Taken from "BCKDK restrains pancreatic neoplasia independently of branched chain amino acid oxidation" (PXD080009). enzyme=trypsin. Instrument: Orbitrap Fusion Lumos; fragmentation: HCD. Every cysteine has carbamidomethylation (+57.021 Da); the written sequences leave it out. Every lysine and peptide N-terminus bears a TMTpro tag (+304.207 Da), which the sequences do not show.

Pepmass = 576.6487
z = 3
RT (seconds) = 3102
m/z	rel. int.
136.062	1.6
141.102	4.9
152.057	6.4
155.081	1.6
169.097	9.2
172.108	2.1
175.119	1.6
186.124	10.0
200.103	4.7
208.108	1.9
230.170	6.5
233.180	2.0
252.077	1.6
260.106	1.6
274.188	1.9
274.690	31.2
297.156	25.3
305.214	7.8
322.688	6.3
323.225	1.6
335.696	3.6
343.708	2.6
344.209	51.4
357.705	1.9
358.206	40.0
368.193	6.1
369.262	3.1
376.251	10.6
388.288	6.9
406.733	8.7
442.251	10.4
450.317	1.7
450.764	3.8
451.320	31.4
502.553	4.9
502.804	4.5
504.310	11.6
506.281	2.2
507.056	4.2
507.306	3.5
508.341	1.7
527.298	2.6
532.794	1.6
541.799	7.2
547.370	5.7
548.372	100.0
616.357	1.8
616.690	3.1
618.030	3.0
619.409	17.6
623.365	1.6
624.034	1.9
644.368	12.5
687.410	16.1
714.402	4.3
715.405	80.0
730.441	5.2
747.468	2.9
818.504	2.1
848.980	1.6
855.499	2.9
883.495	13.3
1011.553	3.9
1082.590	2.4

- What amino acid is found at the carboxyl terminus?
  The residue is lysine (K).

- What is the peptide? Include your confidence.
  AQAS(+79.97)APAQAPK (confidence 99%)

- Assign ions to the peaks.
  y(2) at 548.37, b(5)-H3PO4 at 715.41, y(1) at 451.32, y(2) 2+ at 274.69, internal PAQ at 297.16, y(3) at 619.41, b(7)-H3PO4 at 883.50, b(4)-H3PO4 at 644.37, b(2) at 504.31, b(1) at 376.25, internal AP at 169.10, whole tag at 305.21, internal APAQ at 368.19, y(4)-NH3 at 730.44, internal AP-CO at 141.10, internal QA at 200.10, b(8)-H3PO4 at 1011.55, y(4) at 747.47, b(9)-H3PO4 at 1082.59, internal QA-CO at 172.11, y(5) at 818.50

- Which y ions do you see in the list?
  y1, y2, y3, y4 and y5.